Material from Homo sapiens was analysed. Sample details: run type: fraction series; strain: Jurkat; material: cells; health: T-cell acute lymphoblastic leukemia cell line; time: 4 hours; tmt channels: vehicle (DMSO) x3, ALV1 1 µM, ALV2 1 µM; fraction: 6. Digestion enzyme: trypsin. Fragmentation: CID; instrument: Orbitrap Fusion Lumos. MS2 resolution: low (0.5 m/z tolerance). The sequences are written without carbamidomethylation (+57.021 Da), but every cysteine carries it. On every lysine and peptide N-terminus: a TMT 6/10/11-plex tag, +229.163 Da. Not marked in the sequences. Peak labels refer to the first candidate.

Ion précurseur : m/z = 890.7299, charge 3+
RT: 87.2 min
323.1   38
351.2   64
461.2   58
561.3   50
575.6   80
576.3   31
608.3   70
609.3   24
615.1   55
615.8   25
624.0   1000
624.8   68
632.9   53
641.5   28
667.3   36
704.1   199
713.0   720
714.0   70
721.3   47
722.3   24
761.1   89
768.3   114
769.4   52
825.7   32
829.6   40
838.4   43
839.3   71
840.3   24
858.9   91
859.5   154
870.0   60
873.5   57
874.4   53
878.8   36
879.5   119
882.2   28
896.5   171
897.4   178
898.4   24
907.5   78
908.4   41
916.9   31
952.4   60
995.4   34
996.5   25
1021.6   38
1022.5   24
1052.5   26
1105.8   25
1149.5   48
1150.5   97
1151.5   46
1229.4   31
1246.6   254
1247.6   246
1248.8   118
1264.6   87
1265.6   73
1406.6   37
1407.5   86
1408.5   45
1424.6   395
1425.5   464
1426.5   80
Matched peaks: y4 at 461.2, y5 at 608.3, y6 at 768.3, y7 at 839.3, y8 at 896.5, y9 at 995.4, y10 at 1052.5, y11 at 1149.5, y12^2 at 624.0, y13 at 1406.6, y13^2 at 704.1, b3 at 561.3, b4 at 721.3, b7 at 1021.6, b8 at 1150.5, b9 at 1264.6, b10 at 1424.6, b10^2 at 713.0, b13^2 at 838.4, b10-17 at 1407.5, y14^2 or b11^2 at 761.1, y12 or b9-18 at 1246.6, y5+i at 609.3, b4+i at 722.3, y6+i at 769.4, y7+i at 840.3, y9+i at 996.5, b7+i at 1022.5, b8+i at 1151.5, b9+i at 1265.6, b10-17+i at 1408.5
Top candidate: MSICGENENCPPGVGACFGQTR, probability 0.99
Modifications: only the fixed ones
Monoisotopic mass: 2669.1658 Da
Precursor error: +0.8 ppm
Share of listed intensity explained: 61%
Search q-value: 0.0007
Protein: Cation-independent mannose-6-phosphate receptor (IGF2R, P11717)
Precursor neutral mass: 2669.168 Da
Termini: one end was not made by the enzyme
Order not shown by the fragments: M1-I3, G5-N7, G19-R22